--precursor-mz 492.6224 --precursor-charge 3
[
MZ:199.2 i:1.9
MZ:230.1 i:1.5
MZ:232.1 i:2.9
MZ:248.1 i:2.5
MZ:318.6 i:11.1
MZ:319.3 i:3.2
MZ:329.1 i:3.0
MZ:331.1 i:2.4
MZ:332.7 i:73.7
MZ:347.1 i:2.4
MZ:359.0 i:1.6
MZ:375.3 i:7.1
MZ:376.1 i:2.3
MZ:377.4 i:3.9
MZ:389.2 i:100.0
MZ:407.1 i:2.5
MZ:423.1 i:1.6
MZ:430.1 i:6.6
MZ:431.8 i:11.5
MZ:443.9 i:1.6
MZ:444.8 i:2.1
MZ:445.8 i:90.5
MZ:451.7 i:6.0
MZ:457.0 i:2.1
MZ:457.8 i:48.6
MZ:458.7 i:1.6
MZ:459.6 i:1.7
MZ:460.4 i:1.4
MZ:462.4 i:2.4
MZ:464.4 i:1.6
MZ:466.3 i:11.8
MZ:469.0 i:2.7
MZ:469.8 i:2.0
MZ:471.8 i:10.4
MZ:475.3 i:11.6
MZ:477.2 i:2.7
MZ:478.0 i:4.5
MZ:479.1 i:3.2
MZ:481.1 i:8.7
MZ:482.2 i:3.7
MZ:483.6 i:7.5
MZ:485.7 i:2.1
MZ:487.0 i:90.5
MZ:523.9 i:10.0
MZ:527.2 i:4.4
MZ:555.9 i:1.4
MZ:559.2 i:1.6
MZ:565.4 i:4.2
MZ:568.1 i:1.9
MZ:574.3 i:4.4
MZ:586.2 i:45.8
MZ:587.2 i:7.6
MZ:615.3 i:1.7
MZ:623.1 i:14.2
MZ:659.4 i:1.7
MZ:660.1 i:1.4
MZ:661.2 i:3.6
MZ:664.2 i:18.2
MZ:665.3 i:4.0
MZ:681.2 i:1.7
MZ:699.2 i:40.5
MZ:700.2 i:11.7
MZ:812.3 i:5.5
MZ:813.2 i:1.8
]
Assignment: [TMT6plex]-EAPHIIVGTPGR (confidence 0.99)
Calculated monoisotopic mass: 1474.8459 Da
Precursor mass error: -0.4 ppm
Cleavages seen: 7 of 11
Organism: Mus musculus
Order not shown by the fragments: E1-P3, G8-T9, G11-R12
Peak assignments: b5 2+ = 389.2; y5 = 487.0; b6 2+ = 445.8; b4 2+ = 332.7; y6 = 586.2; y7 = 699.2; b4 = 664.2; b10 2+ = 623.1; y9-H2O 2+ = 466.3; y7 M+1 = 700.2; y9 2+ = 475.3; y10 2+ or b8 2+ = 523.9; y6 M+1 = 587.2; y8 = 812.3; b9 2+ = 574.3; b3 = 527.2; b4 M+1 = 665.3; y3 = 329.1; y2 = 232.1; y5-H2O = 469.0; a1 = 331.1; y8 M+1 = 813.2

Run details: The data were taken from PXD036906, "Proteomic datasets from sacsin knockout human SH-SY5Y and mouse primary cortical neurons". The sample was taken from Mus musculus. Proteins were cut into peptides with trypsin. Fragmentation technique: CID. The fragment scans are low resolution (about ±0.5 m/z).